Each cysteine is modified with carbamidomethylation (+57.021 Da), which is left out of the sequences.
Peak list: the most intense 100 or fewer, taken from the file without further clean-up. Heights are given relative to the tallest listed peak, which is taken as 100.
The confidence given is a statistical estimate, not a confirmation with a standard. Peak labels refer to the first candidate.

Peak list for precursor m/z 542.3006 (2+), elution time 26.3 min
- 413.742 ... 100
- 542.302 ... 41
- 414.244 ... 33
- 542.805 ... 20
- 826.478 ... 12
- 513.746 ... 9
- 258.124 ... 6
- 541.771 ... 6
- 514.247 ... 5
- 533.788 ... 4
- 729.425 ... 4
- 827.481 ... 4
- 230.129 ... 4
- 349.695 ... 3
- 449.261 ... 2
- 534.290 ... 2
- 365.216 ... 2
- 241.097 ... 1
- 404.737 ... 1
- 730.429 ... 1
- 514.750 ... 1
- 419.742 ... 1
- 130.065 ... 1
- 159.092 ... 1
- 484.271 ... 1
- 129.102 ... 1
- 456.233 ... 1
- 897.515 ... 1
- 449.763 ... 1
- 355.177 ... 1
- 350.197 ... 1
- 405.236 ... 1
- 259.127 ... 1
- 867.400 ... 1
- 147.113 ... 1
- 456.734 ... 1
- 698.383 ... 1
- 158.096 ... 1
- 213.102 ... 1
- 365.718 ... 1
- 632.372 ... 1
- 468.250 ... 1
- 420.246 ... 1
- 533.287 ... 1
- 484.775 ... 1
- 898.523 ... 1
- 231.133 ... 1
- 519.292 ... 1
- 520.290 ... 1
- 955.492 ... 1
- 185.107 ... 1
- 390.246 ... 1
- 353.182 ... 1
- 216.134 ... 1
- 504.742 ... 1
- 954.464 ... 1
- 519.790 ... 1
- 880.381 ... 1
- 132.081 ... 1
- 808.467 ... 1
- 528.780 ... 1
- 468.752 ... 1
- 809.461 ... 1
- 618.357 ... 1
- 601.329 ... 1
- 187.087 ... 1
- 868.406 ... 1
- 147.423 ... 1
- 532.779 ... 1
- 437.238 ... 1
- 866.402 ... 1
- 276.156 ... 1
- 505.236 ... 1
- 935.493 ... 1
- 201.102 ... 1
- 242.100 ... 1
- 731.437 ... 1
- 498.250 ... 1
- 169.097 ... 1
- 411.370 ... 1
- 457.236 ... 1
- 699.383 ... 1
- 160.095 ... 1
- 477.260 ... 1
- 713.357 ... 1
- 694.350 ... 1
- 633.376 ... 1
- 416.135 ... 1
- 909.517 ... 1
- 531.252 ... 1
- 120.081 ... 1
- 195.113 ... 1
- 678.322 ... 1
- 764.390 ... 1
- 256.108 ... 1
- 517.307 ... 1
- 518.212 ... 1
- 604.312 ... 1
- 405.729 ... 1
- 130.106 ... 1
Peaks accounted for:
y1 +K: 147.11
y3 +RS: 390.25
y4 +E: 519.29
y5 +L: 632.37
y6 +P: 729.43
y6 2+: 365.22
y7 +P: 826.48
y7 2+: 413.74
y8 +A: 897.52
y8 2+: 449.26
b2 +WA: 258.12
b3 +P: 355.18
b6 +PLE: 694.35
y1-H2O: 129.10
y2-H2O: 216.13
y7-H2O: 808.47
y7-H2O 2+: 404.74
a2: 230.13
precursor-NH3 2+: 533.79
precursor 2+: 542.30
int AP: 169.10
int PP: 195.11
int PPLE: 437.24
imm(W): 159.09
y1-H2O M+1: 130.11
imm(W) M+1: 160.10
a2 M+1: 231.13
b2 M+1: 259.13
y6 2+ M+1: 365.72
y7-H2O 2+ M+1: 405.24
y7 2+ M+1: 414.24
y8 2+ M+1: 449.76
precursor-NH3 2+ M+1: 534.29
precursor 2+ M+1: 542.81
y5 M+1: 633.38
y6 M+1: 730.43
y6 M+2: 731.44
y7 M+1: 827.48
y8 M+1: 898.52
Match: WAPPLERSK
Match probability: 90%
Not ruled out: n/a
Modified residues: none; Elemental formula: C50H78N14O13; Calculated monoisotopic mass: 1082.5873 Da; Error: -0.6 ppm; Explained intensity: 87%; Cleavages seen: 7 of 8

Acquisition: Experimental condition: run type: standard. MS/MS fragmentation: HCD. Origin: chemical peptide synthesis.